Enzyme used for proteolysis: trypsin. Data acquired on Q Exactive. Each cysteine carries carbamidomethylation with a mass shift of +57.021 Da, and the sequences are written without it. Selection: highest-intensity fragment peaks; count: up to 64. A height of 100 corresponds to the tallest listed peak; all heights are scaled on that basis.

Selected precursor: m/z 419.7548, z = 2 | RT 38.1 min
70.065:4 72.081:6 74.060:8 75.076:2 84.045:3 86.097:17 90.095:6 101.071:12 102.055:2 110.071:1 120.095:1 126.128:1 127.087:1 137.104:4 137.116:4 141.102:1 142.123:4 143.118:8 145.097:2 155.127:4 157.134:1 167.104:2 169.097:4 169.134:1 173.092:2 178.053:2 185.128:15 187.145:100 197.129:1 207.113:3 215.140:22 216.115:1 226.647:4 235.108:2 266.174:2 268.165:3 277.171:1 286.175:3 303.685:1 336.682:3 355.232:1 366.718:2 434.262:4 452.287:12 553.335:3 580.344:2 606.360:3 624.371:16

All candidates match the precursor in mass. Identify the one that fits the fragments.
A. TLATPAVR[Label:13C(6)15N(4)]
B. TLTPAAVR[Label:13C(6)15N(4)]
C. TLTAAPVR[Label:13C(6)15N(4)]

(A)

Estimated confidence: 98%
Peaks accounted for: P immonium at 70.065 | V immonium at 72.081 | a1 at 74.060 | L/I immonium at 86.097 | int(PA-CO) at 141.102 | int(AT-CO) at 145.097 | int(PA) at 169.097 | int(AT) at 173.092 | y1 at 185.128 | a2 at 187.145 | b2-H2O at 197.129 | b2 at 215.140 | y4^2+ at 226.647 | b3-H2O at 268.165 | y5^2+ at 277.171 | b3 at 286.175 | y6-H2O^2+ at 303.685 | y3 at 355.232 | y4 at 452.287 | y5 at 553.335 | y6-H2O at 606.360 | y6 at 624.371